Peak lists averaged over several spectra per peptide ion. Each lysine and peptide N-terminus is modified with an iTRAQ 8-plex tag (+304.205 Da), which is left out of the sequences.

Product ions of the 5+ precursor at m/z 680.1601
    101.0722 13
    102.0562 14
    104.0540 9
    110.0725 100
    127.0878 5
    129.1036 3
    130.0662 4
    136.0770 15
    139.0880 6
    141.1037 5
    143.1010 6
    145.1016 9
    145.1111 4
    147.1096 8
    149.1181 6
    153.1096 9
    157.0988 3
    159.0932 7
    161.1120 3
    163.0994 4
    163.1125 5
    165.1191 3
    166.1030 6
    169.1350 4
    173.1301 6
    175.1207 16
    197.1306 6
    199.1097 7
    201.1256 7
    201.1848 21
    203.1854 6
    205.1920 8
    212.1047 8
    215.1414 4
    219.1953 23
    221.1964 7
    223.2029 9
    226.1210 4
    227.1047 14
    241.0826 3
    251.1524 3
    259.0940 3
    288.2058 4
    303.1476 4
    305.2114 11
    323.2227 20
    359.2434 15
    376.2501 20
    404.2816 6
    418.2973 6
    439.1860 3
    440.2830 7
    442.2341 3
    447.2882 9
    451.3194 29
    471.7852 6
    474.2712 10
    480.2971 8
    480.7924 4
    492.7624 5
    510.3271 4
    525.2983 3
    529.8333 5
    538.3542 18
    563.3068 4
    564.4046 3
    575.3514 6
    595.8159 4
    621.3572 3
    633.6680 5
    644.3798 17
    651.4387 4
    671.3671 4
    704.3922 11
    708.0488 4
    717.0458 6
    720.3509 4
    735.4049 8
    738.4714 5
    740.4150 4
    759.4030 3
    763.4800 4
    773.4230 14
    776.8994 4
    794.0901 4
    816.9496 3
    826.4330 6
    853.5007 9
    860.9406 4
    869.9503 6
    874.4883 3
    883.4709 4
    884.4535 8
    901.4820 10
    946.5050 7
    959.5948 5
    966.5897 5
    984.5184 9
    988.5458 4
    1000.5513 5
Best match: AAQEVANHLGTVHHEIHFTVQEGLDAIR - confident
Formula: C142[13C]7H234N45[15N]O45 | Calculated monoisotopic mass: 3395.7641 Da | Matched intensity: 38% | Backbone bonds with an ion: 18 of 27 | Protein: Asparagine synthetase B [glutamine-hydrolyzing] (asnB, P22106) | Residues: 283-310 | Residues whose order the peaks leave open: V5-N7, L9-H13, H14-E15, F18-T19, G23-L24
Fragment assignments: y1 at 175.1207; y2 at 288.2058; y3 at 359.2434; y4 at 474.2712; y6 at 644.3798; y7 at 773.4230; y8 at 901.4820; y9 at 1000.5513; b1 at 376.2501; b2 at 447.2882; b3 at 575.3514; b4 at 704.3922; b7 at 988.5458; b8(2+) at 563.3068; b13(2+) at 816.9496; b15(3+) at 633.6680; b16(3+) at 671.3671; b17(3+) at 717.0458; y8-H2O at 883.4709; y8-NH3 at 884.4535; Imm-Q at 101.0722; Imm-E at 102.0562; Imm-H at 110.0725; tag ion at 305.2114

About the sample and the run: Organism of origin: Escherichia coli. Peptide fragmentation: HCD.